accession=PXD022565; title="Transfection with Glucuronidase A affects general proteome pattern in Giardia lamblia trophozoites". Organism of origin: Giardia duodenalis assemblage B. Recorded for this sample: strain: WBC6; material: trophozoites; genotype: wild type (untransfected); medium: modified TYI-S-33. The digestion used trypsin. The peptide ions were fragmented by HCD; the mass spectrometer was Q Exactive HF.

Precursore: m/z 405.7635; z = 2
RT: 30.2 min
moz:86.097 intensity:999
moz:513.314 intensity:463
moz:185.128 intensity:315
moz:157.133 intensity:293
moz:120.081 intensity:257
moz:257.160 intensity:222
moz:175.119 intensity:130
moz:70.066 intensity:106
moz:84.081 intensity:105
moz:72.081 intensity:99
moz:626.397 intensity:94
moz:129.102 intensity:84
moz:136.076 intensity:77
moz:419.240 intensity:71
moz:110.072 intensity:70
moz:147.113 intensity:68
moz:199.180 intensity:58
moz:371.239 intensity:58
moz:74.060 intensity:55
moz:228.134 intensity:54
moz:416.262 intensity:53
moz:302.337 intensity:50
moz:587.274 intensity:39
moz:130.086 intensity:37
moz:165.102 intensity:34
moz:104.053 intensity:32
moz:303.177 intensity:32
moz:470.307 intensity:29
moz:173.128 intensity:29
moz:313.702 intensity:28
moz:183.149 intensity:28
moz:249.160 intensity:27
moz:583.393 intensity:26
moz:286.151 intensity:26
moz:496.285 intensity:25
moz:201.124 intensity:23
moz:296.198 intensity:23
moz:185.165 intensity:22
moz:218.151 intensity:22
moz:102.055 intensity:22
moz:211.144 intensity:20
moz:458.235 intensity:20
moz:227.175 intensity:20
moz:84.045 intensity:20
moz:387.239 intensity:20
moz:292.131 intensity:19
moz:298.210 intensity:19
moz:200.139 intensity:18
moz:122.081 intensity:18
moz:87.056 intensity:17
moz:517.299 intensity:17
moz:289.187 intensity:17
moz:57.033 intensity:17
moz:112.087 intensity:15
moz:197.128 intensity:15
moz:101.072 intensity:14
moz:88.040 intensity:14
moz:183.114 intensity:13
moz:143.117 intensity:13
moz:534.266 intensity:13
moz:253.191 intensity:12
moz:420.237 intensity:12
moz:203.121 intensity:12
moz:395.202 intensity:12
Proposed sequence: ALLPIQR (very high, 98%)
Modified residues: none; Chemical formula: C37H67N11O9; Explained intensity: 64%; Bond coverage: 5 of 6; Order not fixed by the main ion series: A1-L2
Labelled peaks: {"70.066": "immonium P", "84.045": "immonium Q-NH3", "86.097": "immonium L/I", "101.072": "immonium Q", "112.087": "immonium R-NH3", "157.133": "a2+", "175.119": "y1+", "183.149": "internal-LP-CO", "185.128": "b2+", "199.180": "internal-LL-CO", "211.144": "internal-LP", "227.175": "internal-LL", "257.160": "y4++", "286.151": "y2-NH3+", "298.210": "b3+", "303.177": "y2+", "313.702": "y5++", "416.262": "y3+", "496.285": "y4-NH3+", "513.314": "y4+", "626.397": "y5+"}
Likely interfering peptide: SRVDELIDAAK, charge 3, m/z 406.22; its peaks: y1+ 147.113, y2+ 218.151, y3+ 289.187, b4+ 458.235, y5+ 517.299, b5+ 587.274